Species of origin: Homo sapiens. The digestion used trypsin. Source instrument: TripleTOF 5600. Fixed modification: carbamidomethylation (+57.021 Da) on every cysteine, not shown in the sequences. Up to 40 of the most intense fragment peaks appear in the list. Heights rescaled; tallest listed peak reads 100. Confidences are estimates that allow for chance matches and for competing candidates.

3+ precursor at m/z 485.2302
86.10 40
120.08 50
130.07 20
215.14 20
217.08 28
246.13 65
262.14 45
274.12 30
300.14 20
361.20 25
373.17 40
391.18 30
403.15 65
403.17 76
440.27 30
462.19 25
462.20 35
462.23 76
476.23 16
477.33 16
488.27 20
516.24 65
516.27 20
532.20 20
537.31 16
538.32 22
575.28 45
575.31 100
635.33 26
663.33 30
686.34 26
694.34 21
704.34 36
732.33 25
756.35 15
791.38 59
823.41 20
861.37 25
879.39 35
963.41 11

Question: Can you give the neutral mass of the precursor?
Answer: (m/z − 1.00728) × 3 = 1452.669 Da.

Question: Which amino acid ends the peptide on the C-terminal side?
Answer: K, that is, lysine.

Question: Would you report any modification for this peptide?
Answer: Nope.

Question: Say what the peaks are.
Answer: 86.10: imm(L/I); 217.08: internal SE; 246.13: a2; 262.14: y2; 274.12: b2; 373.17: y3-H2O; 391.18: y3; 403.17: b3; 462.23: y4; 575.31: y5; 663.33: b5; 686.34: y6-H2O; 704.34: y6; 732.33: b6-H2O; 791.38: y7; 861.37: b7-H2O; 879.39: b7

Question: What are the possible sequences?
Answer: CLELFSELAEDK
Confidence: high

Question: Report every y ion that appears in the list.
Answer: y2, y3, y4, y5, y6 and y7.